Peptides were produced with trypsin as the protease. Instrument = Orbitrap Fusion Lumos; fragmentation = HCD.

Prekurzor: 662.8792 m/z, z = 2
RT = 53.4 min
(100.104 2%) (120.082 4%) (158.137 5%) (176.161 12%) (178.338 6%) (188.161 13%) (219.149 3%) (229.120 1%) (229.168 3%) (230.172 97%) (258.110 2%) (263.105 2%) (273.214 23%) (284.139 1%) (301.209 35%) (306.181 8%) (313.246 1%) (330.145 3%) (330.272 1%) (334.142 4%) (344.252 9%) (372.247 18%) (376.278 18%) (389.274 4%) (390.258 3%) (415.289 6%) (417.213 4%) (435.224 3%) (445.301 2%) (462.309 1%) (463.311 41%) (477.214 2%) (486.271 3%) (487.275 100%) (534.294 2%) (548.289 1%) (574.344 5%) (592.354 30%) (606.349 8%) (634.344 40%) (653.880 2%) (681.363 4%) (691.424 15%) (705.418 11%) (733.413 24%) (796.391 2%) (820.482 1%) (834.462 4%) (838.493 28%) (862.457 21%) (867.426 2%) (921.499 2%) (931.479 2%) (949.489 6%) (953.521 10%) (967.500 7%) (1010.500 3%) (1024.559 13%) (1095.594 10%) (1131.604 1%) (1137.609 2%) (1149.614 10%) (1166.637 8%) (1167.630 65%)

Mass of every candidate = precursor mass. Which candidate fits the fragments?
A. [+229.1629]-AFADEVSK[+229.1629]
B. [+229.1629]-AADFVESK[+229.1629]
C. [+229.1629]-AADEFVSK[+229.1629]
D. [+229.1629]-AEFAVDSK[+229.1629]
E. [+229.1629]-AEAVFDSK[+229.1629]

Choice B ([+229.1629]-AADFVESK[+229.1629]). Matches (b and y ions) = 8 for A, 14 for B, 10 for C, 6 for D and 6 for E.

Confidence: 0.99
Marked peaks: y1 +K[+229.1629] (376.278), y2 +S (463.311), y3 +E (592.354), y4 +V (691.424), y5 +F (838.493), y6 +D (953.521), y7 +A (1024.559), b1 +[+229.1629]-A (301.209), b2 +A (372.247), b3 +D (487.275), b4 +F (634.344), b5 +V (733.413), b6 +E (862.457), b7 +S (949.489), y2-H2O (445.301), y3-H2O (574.344), y5-H2O (820.482), b7-H2O (931.479), a1 (273.214), a2 (344.252), a4 (606.349), a5 (705.418), a6 (834.462), a7 (921.499), precursor-H2O++ (653.880), int VE (229.120), int DF (263.105), int ADF (334.142), F immonium (120.082), tag ion (230.172)